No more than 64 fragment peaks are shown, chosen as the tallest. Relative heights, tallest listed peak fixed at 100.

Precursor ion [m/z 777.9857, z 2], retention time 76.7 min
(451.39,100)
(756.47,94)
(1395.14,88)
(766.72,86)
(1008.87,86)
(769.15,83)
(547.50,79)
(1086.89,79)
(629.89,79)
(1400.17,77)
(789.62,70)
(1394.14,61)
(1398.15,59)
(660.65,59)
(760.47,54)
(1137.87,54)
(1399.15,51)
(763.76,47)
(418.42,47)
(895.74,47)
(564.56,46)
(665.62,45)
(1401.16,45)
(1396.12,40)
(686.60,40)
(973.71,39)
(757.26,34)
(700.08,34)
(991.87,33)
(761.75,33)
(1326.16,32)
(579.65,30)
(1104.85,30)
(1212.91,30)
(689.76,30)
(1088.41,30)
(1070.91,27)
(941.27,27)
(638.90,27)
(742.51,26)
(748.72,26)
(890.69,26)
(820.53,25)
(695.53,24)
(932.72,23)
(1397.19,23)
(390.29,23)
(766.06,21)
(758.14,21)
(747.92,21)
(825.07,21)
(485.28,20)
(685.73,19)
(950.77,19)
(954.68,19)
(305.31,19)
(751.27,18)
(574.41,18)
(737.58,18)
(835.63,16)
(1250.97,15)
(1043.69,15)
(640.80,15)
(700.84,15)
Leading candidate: [TMTpro]-LELETTLK[TMTpro]
Confidence in the match: 0.99
Modifications: a TMTpro tag on the N-terminus and a TMTpro tag on K8; Formula: C58[13C]14H125N11[15N]4O21; Calculated mass: 1553.9526 Da; Explained intensity: 36%; Cleavages seen: 7 of 7; Source protein: A-kinase anchor protein 9 (AKAP9, Q99996); Position in protein: 3173-3180; Observed mass: 1553.957 Da
Fragment assignments:
451.39	y1
766.72	y4
1008.87	y6
769.15	p-H2O++
547.50	b2
789.62	b4
660.65	b3
1137.87	y7
418.42	b1
895.74	y5
564.56	y2
665.62	y3
973.71	b6-H2O
1104.85	b7
748.72	y4-H2O
890.69	b5

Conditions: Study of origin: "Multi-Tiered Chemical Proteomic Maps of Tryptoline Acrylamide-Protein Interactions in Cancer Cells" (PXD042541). The sample was prepared from Homo sapiens. The sample: strain: Ramos; material: cells. Peptides were generated by digestion with trypsin. Method used for fragmentation: CID. The fragment scans are low resolution (about ±0.5 m/z).